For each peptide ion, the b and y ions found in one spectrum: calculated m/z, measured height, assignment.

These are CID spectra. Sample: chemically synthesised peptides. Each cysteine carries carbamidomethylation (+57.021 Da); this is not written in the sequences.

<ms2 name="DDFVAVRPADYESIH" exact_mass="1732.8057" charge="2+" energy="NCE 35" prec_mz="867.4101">
<mass>1578.7434 1086.5215 752.3832 648.2988 1087.5167 809.8966 803.4046 931.4156 1378.6273 1465.6594 971.4945 1257.6222 629.3148 1186.5851 356.1928 1249.5848 548.2351 378.1296 733.3333 763.3257 477.1980 647.3035 789.8754 900.4574 678.8489 593.7962 834.3629 269.1608 689.8173 485.2354 625.2960 544.2620 486.2509 1356.6907 466.2114 402.2060 1503.7590</mass>
<intensity>100 98 68 63 63 51 41 28 25 22 17 16 12 10 9 9 9 7 7 6 6 5 4 4 3 3 3 3 3 3 2 2 2 2 1 1 1</intensity>
<ann>"b14+" "b10+" "y13++" "y5+" "y9+" "y14++" "b7+" "y8+" "b12+" "b13+" "b9+" "y11+" "y11++" "y10+" "y3+" "b11+" "b5+" "b3+" "b13++" "y6+" "b4+" "b6+" "b14++" "b8+" "y12++" "y10++" "y7+" "y2+" "b12++" "y4+" "b11++" "y9++" "b9++" "y12+" "y8++" "b7++" "y13+"</ann>
</ms2>

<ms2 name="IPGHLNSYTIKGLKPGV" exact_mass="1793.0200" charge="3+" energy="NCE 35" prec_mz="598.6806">
<mass>570.3610 792.4489 698.4559 761.9407 695.4086 638.8666 840.9752 272.1605 763.9381 1096.5786 983.4945 349.7316 548.7929 641.3511 518.3085 400.2554 513.3395 406.2737 405.2245 811.5400 632.3515 882.4468 456.7975 697.8932 441.7271 912.5877 211.1441 719.3835 492.2509 1276.7260 268.1656 1075.6510 810.4670 360.1954 1162.6830 1281.6949 1224.6736 1389.8101 257.1734 175.1077 1394.7791 203.1159</mass>
<intensity>100 47 42 30 29 28 25 25 24 22 19 18 17 12 11 10 10 9 9 8 7 6 6 5 5 5 5 4 3 2 1 1 1 1 1 1 1 1 1 1 1 1</intensity>
<ann>"y6+" "y15++" "y7+" "b14++" "y13++" "y12++" "y16++" "y3+" "y14++" "b10+" "b9+" "y7++" "b10++" "b12++" "b5+" "y4+" "y5+" "y8++" "b4+" "y8+" "b6+" "b8+" "y9++" "b13++" "b8++" "y9+" "b2+" "b7+" "b9++" "y12+" "b3+" "y10+" "b15++" "b7++" "y11+" "b12+" "b11+" "y13+" "y5++" "y2+" "b13+" "b4++"</ann>
</ms2>

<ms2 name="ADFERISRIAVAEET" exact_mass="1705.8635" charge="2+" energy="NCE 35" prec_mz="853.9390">
<mass>760.9070 729.8886 794.4099 622.8515 665.3673 1088.5847 1088.5946 975.5007 975.5106 629.8488 619.2834 619.2933 580.3146 687.3728 488.2540 488.2589 732.3675 732.3774 888.4785 819.3995 544.7960 544.8010 818.4205 548.2562 463.1823 449.1878 1159.6218 249.1081 378.1507 1258.6902 334.1397 1244.6957 1458.7699 410.2034 1329.7274</mass>
<intensity>100 21 19 12 3 3 3 3 3 2 2 2 2 2 1 1 1 1 1 1 1 1 1 1 1 1 1 1 1 1 1 1 1 1 1</intensity>
<ann>"y13++" "b13++" "b14++" "y11++" "b12++" "b9+" "y10+" "b8+" "y9+" "b11++" "b5+" "y6+" "b10++" "y12++" "b8++" "y9++" "b6+" "y7+" "y8+" "b7+" "b9++" "y10++" "y14++" "y5+" "b4+" "y4+" "b10+" "y2+" "y3+" "b11+" "b3+" "y11+" "b13+" "b7++" "b12+"</ann>
</ms2>

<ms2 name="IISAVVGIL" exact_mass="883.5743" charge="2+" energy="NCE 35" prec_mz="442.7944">
<mass>753.4869 640.4028 245.1860 227.1754 132.1019 771.4974 302.2074 583.3813 314.2074 401.2758 658.4134 500.3443 484.3130 571.3813</mass>
<intensity>100 60 46 24 17 10 6 6 5 5 2 2 1 1</intensity>
<ann>"b8+" "b7+" "y2+" "b2+" "y1+" "y8+" "y3+" "b6+" "b3+" "y4+" "y7+" "y5+" "b5+" "y6+"</ann>
</ms2>

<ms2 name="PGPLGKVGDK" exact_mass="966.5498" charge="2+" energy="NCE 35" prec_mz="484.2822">
<mass>407.2451 435.7558 603.3461 821.4516 813.4828 870.5043 365.2183 418.2296 716.4301 319.1612 155.0815 411.2294 550.3348 252.1343 147.1128 422.2398 546.3246 649.4032 706.4246 262.1397 358.7187 353.7159 325.2052 302.1767</mass>
<intensity>100 48 40 28 24 15 11 10 9 8 7 7 6 5 5 4 4 4 2 2 1 1 1 1</intensity>
<ann>"y8++" "y9++" "y6+" "b9+" "y8+" "y9+" "b4+" "y4+" "y7+" "y3+" "b2+" "b9++" "b6+" "b3+" "y1+" "b5+" "y5+" "b7+" "b8+" "y2+" "y7++" "b8++" "b7++" "y6++"</ann>
</ms2>

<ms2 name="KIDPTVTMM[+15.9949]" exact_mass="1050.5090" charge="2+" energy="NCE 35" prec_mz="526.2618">
<mass>654.3821 398.1414 886.4703 695.3102 357.2133 755.4298 166.0532 297.0937 810.3372 497.2098 555.3137 242.1863 443.7388 923.4213 598.2575 454.2660 378.2185 278.1605</mass>
<intensity>100 79 36 35 31 21 18 18 7 6 5 3 2 2 1 1 1 1</intensity>
<ann>"b6+" "y3+" "b8+" "y6+" "b3+" "b7+" "y1+" "y2+" "y7+" "y4+" "b5+" "b2+" "b8++" "y8+" "y5+" "b4+" "b7++" "b5++"</ann>
</ms2>

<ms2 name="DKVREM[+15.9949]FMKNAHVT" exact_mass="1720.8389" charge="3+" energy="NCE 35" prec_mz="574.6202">
<mass>752.3634 541.2729 547.7597 739.8658 527.2465 669.3679 690.3315 801.8976 628.3413 219.1339 800.4083 683.8339 648.3154 474.2420 356.1928 499.2987 461.7262 244.1292 591.2939 612.2810 343.1976 400.7078 1053.4856 388.1920 427.2299 775.3767 947.4767 803.9133 314.6743 922.4451 250.1530 335.1876 271.1401 172.1024 214.1186 1181.5806 1094.5122 1295.6235 1379.6559 1223.5547 1366.6606</mass>
<intensity>100 41 32 24 10 10 9 9 7 5 5 5 5 5 5 4 4 3 3 3 2 2 2 2 2 2 2 1 1 1 1 1 1 1 1 1 1 1 1 1 1</intensity>
<ann>"b12++" "y5+" "y9++" "y12++" "b8++" "y6+" "y11++" "b13++" "b5+" "y2+" "y7+" "b11++" "b10++" "y8++" "y3+" "b4+" "b7++" "b2+" "b9++" "y10++" "b3+" "y7++" "b8+" "b6++" "y4+" "b6+" "y8+" "y13++" "b5++" "b7+" "b4++" "y6++" "y5++" "b3++" "y4++" "b9+" "y9+" "b10+" "y11+" "y10+" "b11+"</ann>
</ms2>

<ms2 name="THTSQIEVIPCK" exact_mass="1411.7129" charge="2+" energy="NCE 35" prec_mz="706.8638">
<mass>1009.5313 404.1962 1174.6136 896.4472 517.2803 1073.5659 239.1139 668.3362 745.3913 858.4753 656.3399 616.3487 307.1435 797.3788 340.1616 986.5339 555.2521 1266.6147 537.2866 1106.5841 427.1936 399.1931 429.7413 553.7957 493.7706 633.8110 505.2693 373.1993</mass>
<intensity>100 87 41 21 18 18 14 10 10 9 7 6 6 6 6 4 3 3 3 1 1 1 1 1 1 1 1 1</intensity>
<ann>"b9+" "y3+" "y10+" "b8+" "y4+" "y9+" "b2+" "b6+" "y6+" "y7+" "y11++" "y5+" "y2+" "b7+" "b3+" "y8+" "b5+" "b11+" "y9++" "b10+" "b4+" "b7++" "y7++" "b10++" "y8++" "b11++" "b9++" "y6++"</ann>
</ms2>

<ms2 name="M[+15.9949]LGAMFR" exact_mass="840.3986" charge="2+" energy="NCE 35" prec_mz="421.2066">
<mass>581.2864 389.1853 261.1267 453.2278 322.1874 524.2650 318.1482 694.3705 520.2258 175.1190 667.2942 347.6889 262.6361 291.1469</mass>
<intensity>100 82 30 14 13 11 6 5 3 3 2 1 1 1</intensity>
<ann>"y5+" "b4+" "b2+" "y3+" "y2+" "y4+" "b3+" "y6+" "b5+" "y1+" "b6+" "y6++" "y4++" "y5++"</ann>
</ms2>

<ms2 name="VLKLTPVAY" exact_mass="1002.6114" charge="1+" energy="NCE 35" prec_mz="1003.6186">
<mass>822.5447 555.3865 791.4662 751.5076 449.2395 550.2871 454.3388 663.3712 652.4392 352.1867 341.2547 904.5502</mass>
<intensity>100 54 31 22 21 16 8 4 3 2 1 1</intensity>
<ann>"b8+" "b5+" "y7+" "b7+" "y4+" "y5+" "b4+" "y6+" "b6+" "y3+" "b3+" "y8+"</ann>
</ms2>

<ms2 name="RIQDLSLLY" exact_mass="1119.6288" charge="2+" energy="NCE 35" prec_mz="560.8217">
<mass>470.2847 826.4781 939.5622 413.7427 295.1652 626.3621 182.0812 713.3940 495.2813 408.2493 398.2510 723.3923 513.2780 357.2007 608.3654 270.1924 851.4509 313.6847 257.1426 964.5350</mass>
<intensity>100 59 34 18 14 9 9 7 6 2 2 1 1 1 1 1 1 1 1 1</intensity>
<ann>"b8++" "b7+" "b8+" "b7++" "y2+" "b5+" "y1+" "b6+" "y4+" "y3+" "b3+" "y6+" "b4+" "b6++" "y5+" "b2+" "y7+" "b5++" "b4++" "y8+"</ann>
</ms2>

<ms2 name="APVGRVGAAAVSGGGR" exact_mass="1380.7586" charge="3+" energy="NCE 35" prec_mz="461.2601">
<mass>433.2154 607.3416 575.8200 518.7985 475.2825 346.1833 425.7483 532.2838 557.8074 390.2298 603.3209 850.4894 354.7112 266.6455 779.4523 547.3093 708.4152 289.1619 169.0972 232.1404 268.1656 604.3307 217.1113 655.8680 637.3780 319.1927 674.3580 481.2881 580.3566 302.1641 949.5578 175.1190 529.2967 325.1870 241.1477 451.2462 373.2012 802.4166 145.0846</mass>
<intensity>100 68 64 63 61 57 56 32 28 27 15 15 10 8 7 6 6 6 5 5 5 5 4 4 3 3 3 3 2 2 2 1 1 1 1 1 1 1 1</intensity>
<ann>"y5+" "y14++" "b14++" "b12++" "b11++" "y4+" "b10++" "y6+" "y13++" "b9++" "y7+" "b10+" "b8++" "y6++" "b9+" "b13++" "b8+" "y3+" "b2+" "y2+" "b3+" "b15++" "y5++" "y15++" "b7+" "b7++" "y8+" "b5+" "b6+" "y7++" "b11+" "y1+" "y12++" "b4+" "b5++" "y11++" "y9++" "y10+" "y3++"</ann>
</ms2>

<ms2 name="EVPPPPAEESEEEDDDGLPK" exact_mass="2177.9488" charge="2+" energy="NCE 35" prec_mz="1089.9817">
<mass>975.9262 878.8734 1853.7924 927.3998 1756.7395 1659.6868 1362.5543 1233.5117 414.2711 1935.7979 1491.5969 888.3945 1017.4371 644.3250 759.3519 529.2980 1950.8451 1025.4604 1765.6923 946.4517 1146.4797 817.4091 1650.6653 688.3665 1162.5262 1291.5688 1562.6340 1420.6115 1535.6384 830.3470 423.2238 1033.4836 520.2766 326.1711 1822.7137 357.2496 617.2595 617.3293</mass>
<intensity>100 2 1 1 1 1 1 1 1 1 1 1 1 1 1 1 1 1 1 1 1 1 1 1 1 1 1 1 1 1 1 1 1 1 1 1 1 1</intensity>
<ann>"y18++" "y16++" "y17+" "y17++" "y16+" "y15+" "y12+" "y11+" "y4+" "b18+" "y13+" "y8+" "y9+" "y6+" "y7+" "y5+" "y18+" "y19++" "b16+" "b9+" "y10+" "b8+" "b15+" "b7+" "b11+" "b12+" "y14+" "b13+" "b14+" "y15++" "b4+" "b10+" "b5+" "b3+" "b17+" "y3+" "y11++" "b6+"</ann>
</ms2>